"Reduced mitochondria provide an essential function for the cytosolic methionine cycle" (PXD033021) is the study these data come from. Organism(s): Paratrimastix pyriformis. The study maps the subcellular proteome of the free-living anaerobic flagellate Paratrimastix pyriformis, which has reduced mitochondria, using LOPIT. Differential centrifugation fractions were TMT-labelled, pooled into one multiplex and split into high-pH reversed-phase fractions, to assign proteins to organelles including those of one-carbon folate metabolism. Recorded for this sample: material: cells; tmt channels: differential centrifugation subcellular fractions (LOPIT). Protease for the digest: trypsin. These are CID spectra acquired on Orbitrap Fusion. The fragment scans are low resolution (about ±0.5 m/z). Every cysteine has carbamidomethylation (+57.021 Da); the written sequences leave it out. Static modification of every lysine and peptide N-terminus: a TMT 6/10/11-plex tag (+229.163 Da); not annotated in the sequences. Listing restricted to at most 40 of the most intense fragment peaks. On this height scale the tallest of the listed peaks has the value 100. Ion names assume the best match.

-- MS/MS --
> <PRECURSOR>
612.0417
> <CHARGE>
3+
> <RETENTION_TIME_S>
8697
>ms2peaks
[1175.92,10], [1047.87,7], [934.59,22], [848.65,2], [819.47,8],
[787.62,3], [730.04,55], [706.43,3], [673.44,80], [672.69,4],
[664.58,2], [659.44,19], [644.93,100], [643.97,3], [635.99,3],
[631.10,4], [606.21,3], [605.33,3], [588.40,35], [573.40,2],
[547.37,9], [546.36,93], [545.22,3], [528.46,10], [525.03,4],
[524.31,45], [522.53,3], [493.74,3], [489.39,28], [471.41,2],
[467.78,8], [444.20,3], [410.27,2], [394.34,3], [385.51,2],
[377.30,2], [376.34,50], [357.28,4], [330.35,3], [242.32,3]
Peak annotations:
376.34 y1
489.39 y2
546.36 y3
659.44 y4
330.35 y4²⁺
787.62 y5
394.34 y5²⁺
377.30 b1
605.33 b3
706.43 b4
819.47 b5
934.59 b6
467.78 b6²⁺
524.31 b7²⁺
588.40 b8²⁺
644.93 b9²⁺
673.44 b10²⁺
471.41 y2-H2O
528.46 y3-H2O
635.99 b9-H2O²⁺
664.58 b10-H2O²⁺
547.37 y3 M+1
Rank 1: FVETIDLQIGLK (99%)
PTMs: only the fixed ones | Molecular formula: C80[13C]8H146N16[15N]2O23 | Precursor error: +0.8 ppm | Bond coverage: 10 of 11 | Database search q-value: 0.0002 | Taxon: Paratrimastix pyriformis | Residues the ladder does not order: V2-E3